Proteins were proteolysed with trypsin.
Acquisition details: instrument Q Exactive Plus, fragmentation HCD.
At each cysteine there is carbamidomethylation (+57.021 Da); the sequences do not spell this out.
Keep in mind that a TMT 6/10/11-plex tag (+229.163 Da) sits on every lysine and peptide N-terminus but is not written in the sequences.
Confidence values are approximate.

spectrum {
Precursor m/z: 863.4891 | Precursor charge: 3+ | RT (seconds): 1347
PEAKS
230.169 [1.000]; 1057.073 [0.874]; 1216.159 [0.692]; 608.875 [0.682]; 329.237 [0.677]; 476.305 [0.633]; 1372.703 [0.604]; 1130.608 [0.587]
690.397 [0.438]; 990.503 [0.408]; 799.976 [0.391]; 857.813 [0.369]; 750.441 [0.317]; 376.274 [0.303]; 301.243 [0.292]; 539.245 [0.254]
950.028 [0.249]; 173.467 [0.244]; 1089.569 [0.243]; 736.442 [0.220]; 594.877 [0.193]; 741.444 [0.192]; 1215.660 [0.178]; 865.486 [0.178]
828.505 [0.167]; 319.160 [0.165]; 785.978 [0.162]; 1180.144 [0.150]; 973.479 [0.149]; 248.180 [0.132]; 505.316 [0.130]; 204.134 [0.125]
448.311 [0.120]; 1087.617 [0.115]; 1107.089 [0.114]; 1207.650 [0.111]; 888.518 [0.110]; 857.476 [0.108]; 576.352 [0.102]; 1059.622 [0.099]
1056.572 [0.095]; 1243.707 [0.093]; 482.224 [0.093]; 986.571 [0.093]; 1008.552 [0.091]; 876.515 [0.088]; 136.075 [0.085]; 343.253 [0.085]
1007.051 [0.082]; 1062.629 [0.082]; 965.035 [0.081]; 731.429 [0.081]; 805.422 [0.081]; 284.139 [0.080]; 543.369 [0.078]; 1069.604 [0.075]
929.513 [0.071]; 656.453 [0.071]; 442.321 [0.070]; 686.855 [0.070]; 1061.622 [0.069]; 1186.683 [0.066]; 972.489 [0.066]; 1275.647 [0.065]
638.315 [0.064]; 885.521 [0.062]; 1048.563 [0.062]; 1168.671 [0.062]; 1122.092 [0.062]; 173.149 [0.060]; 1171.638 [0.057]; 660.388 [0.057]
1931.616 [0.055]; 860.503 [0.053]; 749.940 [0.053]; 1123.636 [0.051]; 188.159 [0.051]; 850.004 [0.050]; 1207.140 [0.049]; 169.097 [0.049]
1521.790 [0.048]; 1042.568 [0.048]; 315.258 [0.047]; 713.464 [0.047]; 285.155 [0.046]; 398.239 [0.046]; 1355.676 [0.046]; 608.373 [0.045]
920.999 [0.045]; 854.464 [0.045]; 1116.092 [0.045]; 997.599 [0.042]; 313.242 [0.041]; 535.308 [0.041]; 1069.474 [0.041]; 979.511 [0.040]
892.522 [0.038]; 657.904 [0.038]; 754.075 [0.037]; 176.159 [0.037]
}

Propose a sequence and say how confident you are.
#1 VFPSAQKPWVQGDNAEK [0.90]

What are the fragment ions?
whole tag (230.169), y15²⁺ (1057.073), b7²⁺ (608.875), b1 (329.237), b2 (476.305), y10 (1372.703), y16²⁺ (1130.608), y4 (690.397), y7 (990.503), b10²⁺ (799.976), parent-NH3³⁺ (857.813), b9²⁺ (750.441), y1 (376.274), a1 (301.243), b13²⁺ (950.028), y8 (1089.569), int. PSAQK (741.444), y11²⁺ (865.486), y7-NH3 (973.479), y2 (505.316), a2 (448.311), b16²⁺ (1107.089), parent-H2O³⁺ (857.476), y3 (576.352), y14²⁺ (1008.552), b14²⁺ (1007.051), y13²⁺ (965.035), b5 (731.429), y5 (805.422), int. PW (284.139), y12²⁺ (929.513), y10²⁺ (686.855), y7-H2O (972.489), y9 (1275.647), y15-NH3²⁺ (1048.563), y16-NH3²⁺ (1122.092), b4 (660.388), b15²⁺ (1042.568), int. VQG (285.155), y10-NH3 (1355.676), y12-NH3²⁺ (920.999), b12²⁺ (892.522), y16³⁺ (754.075)